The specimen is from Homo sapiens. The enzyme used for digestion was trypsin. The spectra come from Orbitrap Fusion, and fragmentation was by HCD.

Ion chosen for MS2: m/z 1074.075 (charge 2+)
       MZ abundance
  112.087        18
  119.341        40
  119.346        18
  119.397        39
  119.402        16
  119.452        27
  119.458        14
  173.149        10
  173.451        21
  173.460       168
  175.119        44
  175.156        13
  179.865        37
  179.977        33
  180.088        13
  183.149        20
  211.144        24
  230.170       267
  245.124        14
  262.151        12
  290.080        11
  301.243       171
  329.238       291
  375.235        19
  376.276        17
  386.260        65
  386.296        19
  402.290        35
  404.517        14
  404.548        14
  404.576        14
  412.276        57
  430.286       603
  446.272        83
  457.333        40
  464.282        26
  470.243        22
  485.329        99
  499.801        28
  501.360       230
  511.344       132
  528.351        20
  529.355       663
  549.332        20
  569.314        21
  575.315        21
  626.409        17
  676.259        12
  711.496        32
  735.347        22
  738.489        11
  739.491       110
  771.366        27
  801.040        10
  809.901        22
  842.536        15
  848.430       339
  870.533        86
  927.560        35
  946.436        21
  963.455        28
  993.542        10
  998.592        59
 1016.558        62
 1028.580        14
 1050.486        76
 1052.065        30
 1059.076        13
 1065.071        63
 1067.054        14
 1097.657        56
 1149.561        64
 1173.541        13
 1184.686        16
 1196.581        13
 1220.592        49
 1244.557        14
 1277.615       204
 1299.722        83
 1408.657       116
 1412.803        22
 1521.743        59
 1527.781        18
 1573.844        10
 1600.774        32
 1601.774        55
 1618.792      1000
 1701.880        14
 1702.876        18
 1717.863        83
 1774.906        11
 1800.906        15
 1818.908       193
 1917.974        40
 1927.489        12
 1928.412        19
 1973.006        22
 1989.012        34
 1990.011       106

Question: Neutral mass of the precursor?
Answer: 2146.135 Da, which is the difference m/z − 1.00728 multiplied by 2.

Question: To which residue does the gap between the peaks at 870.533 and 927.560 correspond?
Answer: Subtraction gives 57.027, which matches the residue mass of glycine (G) (57.021).

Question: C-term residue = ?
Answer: Residue: arginine (R).

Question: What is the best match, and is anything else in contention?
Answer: [TMT6plex]-VTVPLMGAVSDLC[Carbamidomethyl]EALSR (99%)

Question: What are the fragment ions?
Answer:
175.12 → y1
262.15 → y2
375.24 → y3
446.27 → y4
575.32 → y5
735.35 → y6
848.43 → y7
963.46 → y8
1050.49 → y9
1149.56 → y10
1220.59 → y11
1277.62 → y12
1408.66 → y13
1521.74 → y14
1618.79 → y15
809.90 → y15²⁺
1717.86 → y16
1818.91 → y17
329.24 → b1
430.29 → b2
529.36 → b3
626.41 → b4
739.49 → b5
870.53 → b6
927.56 → b7
998.59 → b8
1097.66 → b9
1184.69 → b10
1299.72 → b11
1412.80 → b12
1701.88 → b14
245.12 → y2-NH3
946.44 → y8-NH3
1600.77 → y15-H2O
1601.77 → y15-NH3
1800.91 → y17-H2O
412.28 → b2-H2O
511.34 → b3-H2O
301.24 → a1
402.29 → a2
501.36 → a3
711.50 → a5
842.54 → a6
1065.07 → parent-H2O²⁺
183.15 → internal PL-CO
211.14 → internal PL
290.08 → internal C[Carbamidomethyl]E
470.24 → internal PLMGA
569.31 → internal PLMGAV
112.09 → imm R-NH3
230.17 → whole tag
1702.88 → b14 13C

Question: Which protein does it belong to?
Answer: Ubiquitin carboxyl-terminal hydrolase 4 (USP4, Q13107), residues 507 to 524.